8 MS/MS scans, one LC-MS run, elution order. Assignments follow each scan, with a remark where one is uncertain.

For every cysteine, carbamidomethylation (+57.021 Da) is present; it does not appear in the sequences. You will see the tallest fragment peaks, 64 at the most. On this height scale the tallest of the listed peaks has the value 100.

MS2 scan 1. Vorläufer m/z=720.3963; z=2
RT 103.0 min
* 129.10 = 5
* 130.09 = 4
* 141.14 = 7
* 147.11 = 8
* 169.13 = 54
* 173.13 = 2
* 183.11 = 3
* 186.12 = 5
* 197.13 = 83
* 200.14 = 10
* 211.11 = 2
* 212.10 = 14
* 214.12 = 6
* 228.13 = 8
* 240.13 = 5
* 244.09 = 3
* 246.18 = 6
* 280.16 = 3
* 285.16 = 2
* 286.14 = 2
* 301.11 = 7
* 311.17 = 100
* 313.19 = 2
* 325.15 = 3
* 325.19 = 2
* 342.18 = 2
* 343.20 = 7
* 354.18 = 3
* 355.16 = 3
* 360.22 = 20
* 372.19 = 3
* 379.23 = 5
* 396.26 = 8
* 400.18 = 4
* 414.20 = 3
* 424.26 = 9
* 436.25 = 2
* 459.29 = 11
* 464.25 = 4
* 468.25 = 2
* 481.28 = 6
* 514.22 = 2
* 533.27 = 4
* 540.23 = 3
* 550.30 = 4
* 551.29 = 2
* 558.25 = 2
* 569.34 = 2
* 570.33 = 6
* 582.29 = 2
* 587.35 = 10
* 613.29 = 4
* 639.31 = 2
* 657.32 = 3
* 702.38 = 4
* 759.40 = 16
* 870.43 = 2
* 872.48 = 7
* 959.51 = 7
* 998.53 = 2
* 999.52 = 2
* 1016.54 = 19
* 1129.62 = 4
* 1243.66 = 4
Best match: (+26)-VANLGSLGDQVNVK (prob. 85%)
Protein's organism: Proteus mirabilis
Residues the ladder does not order: V1-A2
Peak assignments:
- y1 +K, 147.11
- y2 +V, 246.18
- y3 +N, 360.22
- y4 +V, 459.29
- y5 +Q, 587.35
- y6 +D, 702.38
- y7 +G, 759.40
- y8 +L, 872.48
- y9 +S, 959.51
- y10 +G, 1016.54
- y11 +L, 1129.62
- y12 +N, 1243.66
- b2 +(+26)-VA, 197.13
- b3 +N, 311.17
- b4 +L, 424.26
- b5 +G, 481.28
- y1-H2O, 129.10
- y1-NH3, 130.09
- y3-NH3, 343.20
- y5-NH3, 570.33
- y10-H2O, 998.53
- y10-NH3, 999.52
- b5-NH3, 464.25
- b6-H2O, 550.30
- a2, 169.13
- a4, 396.26
- internal-VN-CO, 186.12
- internal-NL-CO, 200.14
- internal-VN, 214.12
- internal-NL, 228.13
- internal-DQ, 244.09
- internal-NLG, 285.16
- internal-LGD, 286.14
- internal-GDQ, 301.11
- internal-VNV, 313.19
- internal-QVN, 342.18
- internal-NLGS, 372.19
- internal-GDQV, 400.18
- internal-LGDQ, 414.20

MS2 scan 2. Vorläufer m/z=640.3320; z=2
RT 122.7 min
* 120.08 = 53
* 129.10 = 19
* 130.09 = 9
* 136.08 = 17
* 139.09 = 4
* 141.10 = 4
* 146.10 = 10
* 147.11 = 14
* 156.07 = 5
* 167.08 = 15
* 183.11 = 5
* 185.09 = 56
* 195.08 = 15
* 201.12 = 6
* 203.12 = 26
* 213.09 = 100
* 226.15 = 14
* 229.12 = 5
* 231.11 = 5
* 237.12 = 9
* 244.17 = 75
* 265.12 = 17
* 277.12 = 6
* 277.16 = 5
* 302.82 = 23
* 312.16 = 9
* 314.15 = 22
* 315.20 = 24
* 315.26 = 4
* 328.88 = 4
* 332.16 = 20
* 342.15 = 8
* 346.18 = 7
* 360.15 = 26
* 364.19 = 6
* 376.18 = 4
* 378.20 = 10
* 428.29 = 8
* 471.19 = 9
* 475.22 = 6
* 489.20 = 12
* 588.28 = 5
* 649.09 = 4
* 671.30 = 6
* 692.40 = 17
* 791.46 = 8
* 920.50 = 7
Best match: (+26)-EGFEVTYLAPK (prob. 85%)
Protein's organism: Proteus mirabilis
Residues the ladder does not order: T6-Y7
Peak assignments:
- y1 +K, 147.11
- y2 +P, 244.17
- y3 +A, 315.20
- y4 +L, 428.29
- y6 +TY, 692.40
- y7 +V, 791.46
- b1 +(+26)-E, 156.07
- b2 +G, 213.09
- b3 +F, 360.15
- b4 +E, 489.20
- y1-H2O, 129.10
- y1-NH3, 130.09
- y2-H2O, 226.15
- b2-H2O, 195.08
- b3-H2O, 342.15
- b4-H2O, 471.19
- b6-H2O, 671.30
- a2, 185.09
- a3, 332.16
- internal-VT-H2O, 183.11
- internal-VT, 201.12
- internal-EV, 229.12
- internal-TY-CO, 237.12
- internal-TY, 265.12
- internal-FE, 277.12
- internal-YL, 277.16
- internal-VTY-H2O, 346.18
- internal-VTY, 364.19
- internal-FEV, 376.18
- internal-TYL, 378.20
- imm F, 120.08
- imm Y, 136.08

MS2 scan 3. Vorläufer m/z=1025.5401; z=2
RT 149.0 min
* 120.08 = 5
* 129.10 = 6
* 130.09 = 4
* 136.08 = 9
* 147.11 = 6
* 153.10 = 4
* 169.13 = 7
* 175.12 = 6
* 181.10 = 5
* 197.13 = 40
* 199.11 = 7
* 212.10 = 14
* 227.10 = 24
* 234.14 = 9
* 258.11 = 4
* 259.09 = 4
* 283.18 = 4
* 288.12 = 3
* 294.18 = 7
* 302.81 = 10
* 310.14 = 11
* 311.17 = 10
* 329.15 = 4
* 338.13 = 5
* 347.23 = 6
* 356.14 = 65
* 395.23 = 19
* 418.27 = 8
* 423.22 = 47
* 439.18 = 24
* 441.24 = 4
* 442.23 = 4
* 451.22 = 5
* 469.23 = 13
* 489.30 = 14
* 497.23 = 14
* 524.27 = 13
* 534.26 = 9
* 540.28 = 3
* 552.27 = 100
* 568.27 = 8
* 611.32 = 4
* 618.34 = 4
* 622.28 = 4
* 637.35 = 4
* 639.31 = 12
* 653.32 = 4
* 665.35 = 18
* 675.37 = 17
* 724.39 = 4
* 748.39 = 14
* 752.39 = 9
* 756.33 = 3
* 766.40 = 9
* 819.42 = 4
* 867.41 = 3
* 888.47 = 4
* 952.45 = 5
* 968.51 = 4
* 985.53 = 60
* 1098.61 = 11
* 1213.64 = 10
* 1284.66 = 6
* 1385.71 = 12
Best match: (+26)-LGPEEITADIPNVGEAALSK (prob. 90%)
Protein's organism: Proteus mirabilis
Residues the ladder does not order: L1-G2, N12-V13
Peak assignments:
- y1 +K, 147.11
- y2 +S, 234.14
- y3 +L, 347.23
- y4 +A, 418.27
- y5 +A, 489.30
- y6 +E, 618.34
- y7 +G, 675.37
- y9 +NV, 888.47
- y10 +P, 985.53
- y11 +I, 1098.61
- y12 +D, 1213.64
- y13 +A, 1284.66
- y14 +T, 1385.71
- b2 +(+26)-LG, 197.13
- b3 +P, 294.18
- b4 +E, 423.22
- b5 +E, 552.27
- b6 +I, 665.35
- b7 +T, 766.40
- b9 +AD, 952.45
- y1-H2O, 129.10
- y1-NH3, 130.09
- y10-NH3, 968.51
- b5-H2O, 534.26
- b7-H2O, 748.39
- b8-H2O, 819.42
- a2, 169.13
- a4, 395.23
- a5, 524.27
- a6, 637.35
- internal-PE-CO, 199.11
- internal-PN, 212.10
- internal-PE, 227.10
- internal-GEA, 258.11
- internal-EE, 259.09
- internal-TAD, 288.12
- internal-PNV, 311.17
- internal-GEAA, 329.15
- internal-PEE-H2O, 338.13
- internal-PEE, 356.14
- internal-PEEI, 469.23
- internal-PNVGE, 497.23
- internal-PNVGEA, 568.27

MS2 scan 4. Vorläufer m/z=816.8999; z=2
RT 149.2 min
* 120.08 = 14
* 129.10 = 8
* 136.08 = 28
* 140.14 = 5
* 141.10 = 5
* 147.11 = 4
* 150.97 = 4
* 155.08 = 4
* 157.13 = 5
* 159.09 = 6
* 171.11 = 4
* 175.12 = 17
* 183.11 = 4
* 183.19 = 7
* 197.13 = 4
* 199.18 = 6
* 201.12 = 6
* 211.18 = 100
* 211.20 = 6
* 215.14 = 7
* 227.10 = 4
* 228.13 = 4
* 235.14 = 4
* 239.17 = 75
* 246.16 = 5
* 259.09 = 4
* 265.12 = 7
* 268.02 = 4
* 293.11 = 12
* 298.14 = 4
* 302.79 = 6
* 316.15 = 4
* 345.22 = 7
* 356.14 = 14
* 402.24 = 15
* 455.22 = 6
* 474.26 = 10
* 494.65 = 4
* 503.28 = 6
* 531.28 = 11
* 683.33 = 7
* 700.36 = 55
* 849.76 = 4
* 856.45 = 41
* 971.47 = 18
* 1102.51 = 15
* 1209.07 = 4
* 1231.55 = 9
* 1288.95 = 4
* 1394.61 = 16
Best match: (+26)-VLYEMDGVPEEVAR (prob. 85%)
Protein's organism: Proteus mirabilis
Residues the ladder does not order: V1-L2, G7-V8, P9-E10
Peak assignments:
- y1 +R, 175.12
- y2 +A, 246.16
- y3 +V, 345.22
- y4 +E, 474.26
- y6 +PE, 700.36
- y8 +GV, 856.45
- y9 +D, 971.47
- y10 +M, 1102.51
- y11 +E, 1231.55
- y12 +Y, 1394.61
- b2 +(+26)-VL, 239.17
- b3 +Y, 402.24
- b4 +E, 531.28
- y6-NH3, 683.33
- a2, 211.18
- a4, 503.28
- internal-VA, 171.11
- internal-VP, 197.13
- internal-PE, 227.10
- internal-EE, 259.09
- internal-YE, 293.11
- internal-PEE, 356.14
- internal-VPEE, 455.22
- imm Y, 136.08

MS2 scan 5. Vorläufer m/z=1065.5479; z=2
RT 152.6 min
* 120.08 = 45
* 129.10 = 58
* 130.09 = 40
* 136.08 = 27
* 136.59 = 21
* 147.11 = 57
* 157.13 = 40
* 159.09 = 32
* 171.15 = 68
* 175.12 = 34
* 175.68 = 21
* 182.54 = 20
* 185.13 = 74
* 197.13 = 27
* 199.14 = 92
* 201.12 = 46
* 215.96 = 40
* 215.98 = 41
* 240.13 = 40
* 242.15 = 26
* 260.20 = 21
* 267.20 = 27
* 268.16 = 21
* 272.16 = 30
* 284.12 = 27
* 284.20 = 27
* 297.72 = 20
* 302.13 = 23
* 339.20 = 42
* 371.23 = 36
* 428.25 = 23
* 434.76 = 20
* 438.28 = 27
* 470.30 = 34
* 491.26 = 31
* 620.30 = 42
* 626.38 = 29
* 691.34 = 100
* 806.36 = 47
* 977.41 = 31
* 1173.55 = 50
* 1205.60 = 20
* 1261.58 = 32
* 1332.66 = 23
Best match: VVVTGLGMLSPVGNN(deam)AEASWK (prob. 80%); VVVTGLGMLSPVGN(deam)NAEASWK (prob. 5%)
Protein's organism: Proteus mirabilis
Peak assignments for the leading candidate:
- y1 +K, 147.11
- y4 +ASW, 491.26
- y5 +E, 620.30
- y6 +A, 691.34
- y7 +N(deam), 806.36
- y11, 1173.55
- b2 +VV, 199.14
- b7, 626.38
- y1-H2O, 129.10
- y1-NH3, 130.09
- a2, 171.15
- internal-TGL, 272.16
- internal-VTGL, 371.23
- imm W, 159.09

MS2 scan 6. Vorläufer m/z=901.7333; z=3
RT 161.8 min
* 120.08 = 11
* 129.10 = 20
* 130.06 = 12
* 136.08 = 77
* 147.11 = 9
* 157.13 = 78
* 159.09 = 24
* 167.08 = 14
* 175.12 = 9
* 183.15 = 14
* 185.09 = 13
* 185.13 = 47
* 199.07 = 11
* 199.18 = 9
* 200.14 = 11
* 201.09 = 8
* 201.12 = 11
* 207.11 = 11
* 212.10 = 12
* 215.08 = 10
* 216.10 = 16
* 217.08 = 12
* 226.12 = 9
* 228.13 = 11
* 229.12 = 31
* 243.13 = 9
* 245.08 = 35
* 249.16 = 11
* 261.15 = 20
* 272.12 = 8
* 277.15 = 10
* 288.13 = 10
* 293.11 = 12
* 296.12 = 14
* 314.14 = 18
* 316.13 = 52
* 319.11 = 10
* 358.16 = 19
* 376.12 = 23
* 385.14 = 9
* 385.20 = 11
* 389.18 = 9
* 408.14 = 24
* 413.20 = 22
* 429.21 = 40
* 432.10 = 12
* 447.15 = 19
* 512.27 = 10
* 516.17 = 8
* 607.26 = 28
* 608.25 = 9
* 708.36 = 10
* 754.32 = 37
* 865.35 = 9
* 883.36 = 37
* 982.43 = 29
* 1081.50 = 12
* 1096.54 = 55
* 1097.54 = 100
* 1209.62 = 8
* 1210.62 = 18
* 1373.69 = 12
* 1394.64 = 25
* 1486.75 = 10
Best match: not identified

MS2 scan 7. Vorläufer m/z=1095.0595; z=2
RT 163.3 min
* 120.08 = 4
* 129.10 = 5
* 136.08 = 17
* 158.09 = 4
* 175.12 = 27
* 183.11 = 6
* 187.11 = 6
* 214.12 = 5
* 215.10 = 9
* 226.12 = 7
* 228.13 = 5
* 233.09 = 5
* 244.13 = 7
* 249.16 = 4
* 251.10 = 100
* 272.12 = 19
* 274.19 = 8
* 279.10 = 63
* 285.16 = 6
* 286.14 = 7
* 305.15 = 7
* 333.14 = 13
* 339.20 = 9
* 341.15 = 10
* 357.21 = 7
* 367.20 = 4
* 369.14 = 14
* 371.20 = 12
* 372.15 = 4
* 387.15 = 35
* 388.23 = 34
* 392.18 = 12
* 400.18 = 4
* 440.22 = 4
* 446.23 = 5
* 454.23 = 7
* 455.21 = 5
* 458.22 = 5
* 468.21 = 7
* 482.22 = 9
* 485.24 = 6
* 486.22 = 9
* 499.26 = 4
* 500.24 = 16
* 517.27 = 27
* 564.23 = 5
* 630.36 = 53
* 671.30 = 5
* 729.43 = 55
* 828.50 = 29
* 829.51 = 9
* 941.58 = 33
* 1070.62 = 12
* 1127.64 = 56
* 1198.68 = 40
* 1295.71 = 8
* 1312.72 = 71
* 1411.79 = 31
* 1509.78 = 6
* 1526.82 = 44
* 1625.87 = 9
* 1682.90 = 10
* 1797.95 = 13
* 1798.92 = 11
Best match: DYLN(deam)GVDVNAGELVVLENVR (prob. 98%)
Chemical formula: C95H153N25O34
Protein's organism: Proteus mirabilis
Residues the ladder does not order: D1-Y2
Peak assignments:
- y1 +R, 175.12
- y2 +V, 274.19
- y3 +N, 388.23
- y4 +E, 517.27
- y5 +L, 630.36
- y6 +V, 729.43
- y7 +V, 828.50
- y8 +L, 941.58
- y9 +E, 1070.62
- y10 +G, 1127.64
- y11 +A, 1198.68
- y12 +N, 1312.72
- y13 +V, 1411.79
- y14 +D, 1526.82
- y15 +V, 1625.87
- y16 +G, 1682.90
- b2 +DY, 279.10
- b3 +L, 392.18
- b5 +N(deam)G, 564.23
- y1-NH3, 158.09
- y4-H2O, 499.26
- y12-NH3, 1295.71
- a2, 251.10
- internal-VD-CO, 187.11
- internal-VN, 214.12
- internal-VD, 215.10
- internal-N(deam)GV, 272.12
- internal-VNA, 285.16
- internal-LN(deam)G, 286.14
- internal-NAGE, 372.15
- internal-N(deam)GVD, 387.15
- internal-DVNA, 400.18
- imm Y, 136.08

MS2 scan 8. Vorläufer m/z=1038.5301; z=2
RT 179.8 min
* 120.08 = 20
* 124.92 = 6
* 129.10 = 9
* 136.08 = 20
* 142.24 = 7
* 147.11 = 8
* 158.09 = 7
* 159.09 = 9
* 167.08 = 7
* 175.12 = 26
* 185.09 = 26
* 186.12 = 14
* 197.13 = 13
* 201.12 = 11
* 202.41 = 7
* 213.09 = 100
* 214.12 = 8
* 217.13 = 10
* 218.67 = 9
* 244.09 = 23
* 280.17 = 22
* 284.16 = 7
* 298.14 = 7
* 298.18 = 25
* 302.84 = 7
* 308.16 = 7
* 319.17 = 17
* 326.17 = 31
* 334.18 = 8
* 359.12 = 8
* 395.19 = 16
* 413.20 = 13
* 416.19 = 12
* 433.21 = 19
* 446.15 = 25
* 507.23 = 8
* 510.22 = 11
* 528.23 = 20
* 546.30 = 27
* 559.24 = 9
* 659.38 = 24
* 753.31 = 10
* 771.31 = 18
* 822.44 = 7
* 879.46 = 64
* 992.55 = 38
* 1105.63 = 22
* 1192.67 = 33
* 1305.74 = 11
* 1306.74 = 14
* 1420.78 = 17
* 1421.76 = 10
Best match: (+26)-EGISDQDLSLLGYILNSGR (prob. 90%)
Protein's organism: Proteus mirabilis
Residues the ladder does not order: E1-G2, S17-G18
Peak assignments:
- y1 +R, 175.12
- y3 +SG, 319.17
- y4 +N, 433.21
- y5 +L, 546.30
- y6 +I, 659.38
- y7 +Y, 822.44
- y8 +G, 879.46
- y9 +L, 992.55
- y10 +L, 1105.63
- y11 +S, 1192.67
- y12 +L, 1305.74
- y13 +D, 1420.78
- b2 +(+26)-EG, 213.09
- b3 +I, 326.17
- b4 +S, 413.20
- b5 +D, 528.23
- b7 +QD, 771.31
- y1-NH3, 158.09
- y4-NH3, 416.19
- b3-H2O, 308.16
- b4-H2O, 395.19
- b5-H2O, 510.22
- b7-H2O, 753.31
- a2, 185.09
- a3, 298.18
- internal-IS, 201.12
- internal-DQ, 244.09
- internal-LGY, 334.18
- internal-DQD, 359.12
- internal-SDQD, 446.15
- imm Y, 136.08
- y12 isotope, 1306.74

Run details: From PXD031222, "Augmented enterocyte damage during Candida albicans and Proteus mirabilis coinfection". Organisms in this study: Candida albicans and Proteus mirabilis HI4320. Experimental condition: strain: HI4320; medium: KBM cell culture medium; treatment: none (unconditioned medium); time: 5 h. Digested with trypsin. The mass spectrometer used for acquisition was Q Exactive HF.